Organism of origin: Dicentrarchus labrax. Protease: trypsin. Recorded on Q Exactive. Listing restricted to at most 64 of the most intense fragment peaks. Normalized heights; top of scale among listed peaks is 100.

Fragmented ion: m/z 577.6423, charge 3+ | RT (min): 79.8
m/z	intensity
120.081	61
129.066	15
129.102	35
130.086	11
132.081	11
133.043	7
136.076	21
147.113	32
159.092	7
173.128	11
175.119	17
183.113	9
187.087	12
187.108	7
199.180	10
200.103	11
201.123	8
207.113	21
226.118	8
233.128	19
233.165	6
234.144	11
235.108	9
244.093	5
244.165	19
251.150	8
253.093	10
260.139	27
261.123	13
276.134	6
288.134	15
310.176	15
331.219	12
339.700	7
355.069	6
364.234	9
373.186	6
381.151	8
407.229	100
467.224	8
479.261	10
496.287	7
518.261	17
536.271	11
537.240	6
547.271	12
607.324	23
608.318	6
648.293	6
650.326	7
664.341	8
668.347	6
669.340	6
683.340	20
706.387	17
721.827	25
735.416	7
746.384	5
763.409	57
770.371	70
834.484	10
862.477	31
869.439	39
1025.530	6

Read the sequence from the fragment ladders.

Since the precursor at m/z 577.6423 has charge 3+, its neutral mass is 1729.905 Da.

y-ion series, C-terminus onward, starting at 19.018 (water plus a proton):
y1 147.113: +128.095 = K
y2 310.176: +163.063 = Y
y3 407.229: +97.053 = P
y4 536.271: +129.042 = E
y5 683.340: +147.069 = F
y6 770.371: +87.031 = S
y7 869.439: +99.068 = V
y? 1025.530: +156.091 = a gap (could be R, or G + V, in either order)
Spacing between the final y ion and MH+: 705.38 = an unread stretch

b series read N-terminus first; origin at a proton (1.007):
b? 364.234: +363.227 = an unread stretch
b? 479.261: +115.027 = D
b? 607.324: +128.063 = Q
b? 706.387: +99.063 = V
b? 763.409: +57.022 = G
b? 862.477: +99.068 = V

Reading, N- to C-terminus: <gap 363.227>DQVGVVSFEPYK (unresolved stretches are given as masses).

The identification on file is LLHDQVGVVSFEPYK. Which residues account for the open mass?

363.227 Da is LLH, whose residues add up to 363.227.
The whole peptide comes to 1729.904 Da, against 1729.905 measured.

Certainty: 0.99
Ion assignments:
147.113 → y1
310.176 → y2
407.229 → y3
536.271 → y4
683.340 → y5
770.371 → y6
869.439 → y7
1025.530 → y9
364.234 → b3
479.261 → b4
607.324 → b5
706.387 → b6
763.409 → b7
862.477 → b8
129.102 → y1-H2O
130.086 → y1-NH3
518.261 → y4-H2O
746.384 → b7-NH3
199.180 → a2
735.416 → a7
834.484 → a8
187.108 → internal VS
207.113 → internal SF-CO
233.128 → internal PY-CO
235.108 → internal SF
244.093 → internal DQ
251.150 → internal LH
253.093 → internal HD
261.123 → internal PY
381.151 → internal HDQ
120.081 → Imm-F
136.076 → Imm-Y